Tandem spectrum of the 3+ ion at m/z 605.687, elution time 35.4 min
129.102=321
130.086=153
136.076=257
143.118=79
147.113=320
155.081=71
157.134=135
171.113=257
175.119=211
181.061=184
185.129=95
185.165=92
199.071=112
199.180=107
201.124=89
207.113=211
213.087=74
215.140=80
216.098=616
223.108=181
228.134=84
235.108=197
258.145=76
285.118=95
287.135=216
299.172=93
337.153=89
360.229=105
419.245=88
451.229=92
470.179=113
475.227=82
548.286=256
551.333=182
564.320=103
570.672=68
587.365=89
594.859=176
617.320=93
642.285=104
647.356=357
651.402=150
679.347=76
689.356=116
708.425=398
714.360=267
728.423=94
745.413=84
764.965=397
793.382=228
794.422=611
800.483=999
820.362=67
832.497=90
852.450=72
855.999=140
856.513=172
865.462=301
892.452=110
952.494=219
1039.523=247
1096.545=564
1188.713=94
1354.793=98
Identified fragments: 147.113 (y1), 360.229 (y4), 832.497 (y8), 1188.713 (y11), 594.859 (y11(2+)), 651.402 (y12(2+)), 708.425 (y13(2+)), 764.965 (y14(2+)), 800.483 (y15(2+)), 216.098 (b2), 287.135 (b3), 728.423 (b13(2+)), 129.102 (y1-H2O), 130.086 (y1-NH3), 855.999 (y16-NH3(2+)), 199.071 (b2-NH3), 228.134 (int. LGG), 299.172 (int. ALN), 136.076 (imm. Y)
Candidate: SQALNLSIRPVYLGGVK
Certainty: confident
Also possible: n/a
PTMs: none
Molecular formula: C82H139N23O23
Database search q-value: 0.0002
Residues whose order the peaks leave open: S1-Q2, S7-R9, P10-L13, G14-V16

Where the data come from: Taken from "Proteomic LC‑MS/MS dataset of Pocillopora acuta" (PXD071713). Taxon: Pocillopora acuta. Recorded for this sample: material: whole larvae (pool of 10); time: planula larva. Digestion of the proteins employed trypsin. The spectra come from Q Exactive HF, and fragmentation was by HCD.